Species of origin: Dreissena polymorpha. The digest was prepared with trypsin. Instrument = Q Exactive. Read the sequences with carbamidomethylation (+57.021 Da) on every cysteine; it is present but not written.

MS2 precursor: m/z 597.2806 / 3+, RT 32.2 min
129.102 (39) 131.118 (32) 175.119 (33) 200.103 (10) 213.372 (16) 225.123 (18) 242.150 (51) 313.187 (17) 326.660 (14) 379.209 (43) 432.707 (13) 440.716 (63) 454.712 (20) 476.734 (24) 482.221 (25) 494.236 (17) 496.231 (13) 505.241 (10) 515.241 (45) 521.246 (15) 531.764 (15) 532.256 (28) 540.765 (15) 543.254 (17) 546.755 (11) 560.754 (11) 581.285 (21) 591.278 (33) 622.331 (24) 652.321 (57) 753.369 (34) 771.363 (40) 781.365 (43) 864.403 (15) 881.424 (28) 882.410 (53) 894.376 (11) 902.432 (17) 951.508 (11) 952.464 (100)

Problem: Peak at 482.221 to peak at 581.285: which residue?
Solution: With a residue mass of 99.068, valine (V) matches the gap of 99.064.

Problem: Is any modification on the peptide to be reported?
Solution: No modifications to list.

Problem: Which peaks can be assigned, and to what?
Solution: 175.12: y1, 326.66: y5²⁺, 432.71: y7-H2O²⁺, 454.71: b8²⁺, 482.22: y3, 496.23: b9-H2O²⁺, 505.24: b9²⁺, 521.25: y13³⁺, 560.75: b10-H2O²⁺, 581.29: y4, 591.28: parent-H2O³⁺, 652.32: y5, 771.36: b7, 781.37: y6, 864.40: y7-H2O, 882.41: y7

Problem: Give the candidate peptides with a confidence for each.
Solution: LDEREAGHTEAVCFR - high